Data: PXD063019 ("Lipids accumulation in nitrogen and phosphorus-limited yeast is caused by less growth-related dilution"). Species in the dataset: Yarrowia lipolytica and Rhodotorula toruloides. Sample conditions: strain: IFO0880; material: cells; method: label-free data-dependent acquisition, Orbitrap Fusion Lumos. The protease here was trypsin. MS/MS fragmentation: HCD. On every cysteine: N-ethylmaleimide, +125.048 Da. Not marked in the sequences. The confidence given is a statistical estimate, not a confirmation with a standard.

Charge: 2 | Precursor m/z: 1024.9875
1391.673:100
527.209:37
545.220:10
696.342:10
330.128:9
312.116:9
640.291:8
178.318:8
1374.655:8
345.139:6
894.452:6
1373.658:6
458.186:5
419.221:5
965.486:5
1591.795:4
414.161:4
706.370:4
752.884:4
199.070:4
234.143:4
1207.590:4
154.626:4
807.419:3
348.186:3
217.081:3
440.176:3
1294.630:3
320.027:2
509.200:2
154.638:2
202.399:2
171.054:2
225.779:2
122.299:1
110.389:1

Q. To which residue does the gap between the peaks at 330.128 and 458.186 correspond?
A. Peak-to-peak difference 128.058; matches glutamine (Q), residue mass 128.059.

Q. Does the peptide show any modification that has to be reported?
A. Yes. What should be reported: acetylation on the N-terminus.

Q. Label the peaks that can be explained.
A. 234.14 -> y2 | 348.19 -> y3 | 419.22 -> y4 | 706.37 -> y7 | 807.42 -> y8 | 894.45 -> y9 | 965.49 -> y10 | 1207.59 -> y13 | 1294.63 -> y14 | 1391.67 -> y15 | 696.34 -> y15²⁺ | 752.88 -> y16²⁺ | 1591.80 -> y17 | 330.13 -> b3 | 458.19 -> b4 | 545.22 -> b5 | 1373.66 -> y15-H2O | 1374.66 -> y15-NH3 | 312.12 -> b3-H2O | 440.18 -> b4-H2O | 527.21 -> b5-H2O | 640.29 -> b6-H2O | 199.07 -> internal-SE-H2O | 217.08 -> internal-SE | 345.14 -> internal-SEQ

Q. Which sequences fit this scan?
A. [Acetyl]-ASEQSLPSGNAASTSSLANSK [high, 99%]

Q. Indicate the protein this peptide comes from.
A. polynucleotide adenylyltransferase (AAT19DRAFT_14679, A0A2T0A8T4, Rhodotorula toruloides), residues 2 to 22 (other genes whose proteins hold it: 1).